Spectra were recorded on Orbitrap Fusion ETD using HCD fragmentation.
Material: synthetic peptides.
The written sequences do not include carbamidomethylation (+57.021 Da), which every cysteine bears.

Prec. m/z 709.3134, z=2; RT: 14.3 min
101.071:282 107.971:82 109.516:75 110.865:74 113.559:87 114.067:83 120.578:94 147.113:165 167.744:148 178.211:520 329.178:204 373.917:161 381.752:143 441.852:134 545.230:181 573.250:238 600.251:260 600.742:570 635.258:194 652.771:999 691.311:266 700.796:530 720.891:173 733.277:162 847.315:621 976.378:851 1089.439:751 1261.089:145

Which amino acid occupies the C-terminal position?
K, that is, lysine.

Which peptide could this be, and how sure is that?
LSQLENCHCEK (prob. 0.99)

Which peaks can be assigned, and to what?
* 101.071 = immonium Q
* 147.113 = y1+
* 329.178 = b3+
* 545.230 = y8++
* 573.250 = y4+
* 600.251 = y9-H2O++
* 600.742 = y9-NH3++
* 652.771 = y10++
* 700.796 = prec-NH3++
* 733.277 = y5+
* 847.315 = y6+
* 976.378 = y7+
* 1089.439 = y8+